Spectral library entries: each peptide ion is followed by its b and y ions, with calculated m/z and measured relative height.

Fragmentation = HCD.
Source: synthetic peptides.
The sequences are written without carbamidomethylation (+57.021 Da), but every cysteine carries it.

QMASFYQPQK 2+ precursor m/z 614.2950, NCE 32
MZ 147.113 INT 13 y1
MZ 260.106 INT 8 b2
MZ 275.171 INT 6 y2
MZ 331.143 INT 6 b3
MZ 372.224 INT 100 y3
MZ 500.283 INT 7 y4
MZ 663.346 INT 24 y5
MZ 810.414 INT 16 y6
MZ 897.446 INT 19 y7
MZ 968.484 INT 28 y8
MZ 1099.524 INT 7 y9

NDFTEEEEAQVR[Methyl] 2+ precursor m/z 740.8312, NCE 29
MZ 189.135 INT 23 y1
MZ 230.077 INT 59 b2
MZ 288.203 INT 6 y2
MZ 377.146 INT 57 b3
MZ 416.262 INT 9 y3
MZ 478.193 INT 19 b4
MZ 487.299 INT 23 y4
MZ 616.341 INT 29 y5
MZ 745.384 INT 53 y6
MZ 874.427 INT 75 y7
MZ 1003.469 INT 70 y8
MZ 1104.517 INT 100 y9
MZ 1251.585 INT 20 y10

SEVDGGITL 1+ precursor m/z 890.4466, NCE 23
MZ 217.082 INT 3 b2
MZ 233.150 INT 5 y2
MZ 316.150 INT 4 b3
MZ 346.234 INT 1 y3
MZ 403.255 INT 1 y4
MZ 431.177 INT 6 b4
MZ 460.277 INT 6 y5
MZ 488.199 INT 5 b5
MZ 545.220 INT 34 b6
MZ 575.304 INT 10 y6
MZ 658.304 INT 100 b7
MZ 674.372 INT 9 y7
MZ 759.352 INT 47 b8

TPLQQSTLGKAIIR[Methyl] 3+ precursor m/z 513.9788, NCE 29
MZ 189.135 INT 5 y1
MZ 199.108 INT 15 b2
MZ 302.219 INT 5 y2
MZ 307.721 INT 4 y5^2
MZ 312.192 INT 5 b3
MZ 336.232 INT 16 y6^2
MZ 392.774 INT 5 y7^2
MZ 415.303 INT 11 y3
MZ 486.340 INT 44 y4
MZ 486.814 INT 13 y9^2
MZ 550.843 INT 25 y10^2
MZ 614.872 INT 60 y11^2
MZ 671.414 INT 100 y12^2
MZ 719.941 INT 35 y13^2
MZ 756.389 INT 4 b7
MZ 784.540 INT 5 y7
MZ 972.620 INT 5 y9

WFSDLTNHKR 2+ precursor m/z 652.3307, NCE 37
MZ 175.119 INT 38 y1
MZ 303.214 INT 13 y2
MZ 328.185 INT 2 y5^2
MZ 334.155 INT 9 b2
MZ 384.727 INT 5 y6^2
MZ 421.187 INT 3 b3
MZ 440.273 INT 12 y3
MZ 442.241 INT 2 y7^2
MZ 485.757 INT 11 y8^2
MZ 554.316 INT 16 y4
MZ 559.291 INT 8 y9^2
MZ 655.363 INT 36 y5
MZ 768.448 INT 47 y6
MZ 883.474 INT 20 y7
MZ 970.506 INT 100 y8
MZ 1117.575 INT 36 y9
MZ 1129.542 INT 4 b9

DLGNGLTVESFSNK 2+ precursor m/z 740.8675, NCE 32
MZ 147.113 INT 6 y1
MZ 229.118 INT 42 b2
MZ 261.156 INT 14 y2
MZ 286.140 INT 15 b3
MZ 348.188 INT 32 y3
MZ 400.183 INT 5 b4
MZ 457.204 INT 14 b5
MZ 495.256 INT 19 y4
MZ 570.288 INT 4 b6
MZ 582.288 INT 45 y5
MZ 671.336 INT 2 b7
MZ 711.331 INT 51 y6
MZ 810.399 INT 44 y7
MZ 899.447 INT 1 b9
MZ 911.447 INT 100 y8
MZ 1024.531 INT 19 y9
MZ 1081.552 INT 34 y10
MZ 1195.595 INT 11 y11
MZ 1252.617 INT 24 y12

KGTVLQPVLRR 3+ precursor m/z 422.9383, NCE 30
MZ 175.119 INT 7 y1
MZ 186.124 INT 2 b2
MZ 320.716 INT 5 y5^2
MZ 384.746 INT 2 y6^2
MZ 386.240 INT 2 b4
MZ 441.288 INT 10 y7^2
MZ 444.304 INT 2 y3
MZ 490.822 INT 8 y8^2
MZ 499.324 INT 2 b5
MZ 541.346 INT 18 y9^2
MZ 569.856 INT 100 y10^2
MZ 640.425 INT 7 y5

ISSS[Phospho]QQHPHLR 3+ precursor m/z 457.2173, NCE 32
MZ 175.119 INT 15 y1
MZ 201.123 INT 11 b2
MZ 261.661 INT 5 y4^2
MZ 288.203 INT 8 y2
MZ 330.190 INT 5 y5^2
MZ 425.262 INT 10 y3
MZ 458.249 INT 13 y7^2
MZ 522.315 INT 100 y4
MZ 541.748 INT 2 y8^2
MZ 628.780 INT 10 y10^2
MZ 659.374 INT 31 y5
MZ 787.432 INT 9 y6
MZ 915.491 INT 16 y7

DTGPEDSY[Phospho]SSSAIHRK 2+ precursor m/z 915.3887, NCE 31
MZ 303.214 INT 15 y2
MZ 440.273 INT 40 y3
MZ 500.199 INT 7 b5
MZ 553.357 INT 18 y4
MZ 608.280 INT 13 y10^2
MZ 615.226 INT 4 b6
MZ 624.394 INT 8 y5
MZ 665.793 INT 14 y11^2
MZ 702.258 INT 2 b7
MZ 711.426 INT 10 y6
MZ 730.314 INT 2 y12^2
MZ 778.841 INT 70 y13^2
MZ 798.458 INT 10 y7
MZ 807.351 INT 100 y14^2
MZ 842.336 INT 16 b15^2
MZ 857.875 INT 76 y15^2
MZ 885.490 INT 25 y8
MZ 1032.319 INT 3 b9
MZ 1128.520 INT 12 y9
MZ 1215.552 INT 36 y10
MZ 1277.421 INT 2 b12
MZ 1330.579 INT 20 y11

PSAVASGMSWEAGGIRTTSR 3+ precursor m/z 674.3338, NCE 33
MZ 175.119 INT 9 y1
MZ 185.092 INT 17 b2
MZ 256.129 INT 33 b3
MZ 355.198 INT 14 b4
MZ 426.235 INT 4 b5
MZ 459.759 INT 9 y9^2
MZ 464.246 INT 2 y4
MZ 524.281 INT 1 y10^2
MZ 617.320 INT 5 y11^2
MZ 660.836 INT 9 y12^2
MZ 726.357 INT 5 y13^2
MZ 754.867 INT 29 y14^2
MZ 798.383 INT 72 y15^2
MZ 833.902 INT 100 y16^2
MZ 883.436 INT 34 y17^2
MZ 918.512 INT 4 y9
MZ 918.955 INT 36 y18^2
MZ 962.471 INT 53 y19^2